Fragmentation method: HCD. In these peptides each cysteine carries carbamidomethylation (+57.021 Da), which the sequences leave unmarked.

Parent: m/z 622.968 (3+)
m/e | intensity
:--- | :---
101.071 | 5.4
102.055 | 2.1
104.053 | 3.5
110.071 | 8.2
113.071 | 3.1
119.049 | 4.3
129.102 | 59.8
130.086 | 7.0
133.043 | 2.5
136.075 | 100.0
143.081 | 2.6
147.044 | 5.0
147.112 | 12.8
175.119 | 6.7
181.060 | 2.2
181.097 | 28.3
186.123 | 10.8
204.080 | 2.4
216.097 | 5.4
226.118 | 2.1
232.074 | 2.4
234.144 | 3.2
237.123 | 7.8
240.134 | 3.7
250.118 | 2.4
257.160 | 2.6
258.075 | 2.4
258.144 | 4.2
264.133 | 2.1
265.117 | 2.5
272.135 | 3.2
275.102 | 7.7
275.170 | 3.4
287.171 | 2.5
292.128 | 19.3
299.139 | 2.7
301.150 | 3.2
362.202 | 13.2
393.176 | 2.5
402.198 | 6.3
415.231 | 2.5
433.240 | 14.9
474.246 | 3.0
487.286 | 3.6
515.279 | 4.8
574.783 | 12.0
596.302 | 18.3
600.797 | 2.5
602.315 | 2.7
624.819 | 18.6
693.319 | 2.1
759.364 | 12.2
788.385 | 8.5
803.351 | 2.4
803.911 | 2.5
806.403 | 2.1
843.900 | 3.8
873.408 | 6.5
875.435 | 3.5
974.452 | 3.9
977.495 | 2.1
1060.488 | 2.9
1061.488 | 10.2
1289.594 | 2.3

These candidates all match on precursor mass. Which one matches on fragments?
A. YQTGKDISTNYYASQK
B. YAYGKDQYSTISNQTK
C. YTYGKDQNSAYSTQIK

A, which is YQTGKDISTNYYASQK. Matched b and y fragment ions: 15 for A, 1 for B and 2 for C.

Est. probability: 99%
Peak labels: immonium Q (101.07), y1-H2O (129.10), y1-NH3 (130.09), immonium Y (136.08), y1 (147.11), GK internal (186.12), TN internal (216.10), y2-H2O (257.16), y2-NH3 (258.14), a2 (264.13), b2-NH3 (275.10), y2 (275.17), TGK internal (287.17), b2 (292.13), GKD internal (301.15), y3 (362.20), b3 (393.18), TGKD internal (402.20), y4-H2O (415.23), y4 (433.24), y5 (596.30), b6 (693.32), y6 (759.36), y14++ (788.39), b7 (806.40), y15-NH3++ (843.90), y7 (873.41), y8 (974.45), y9 (1061.49), y11 (1289.59)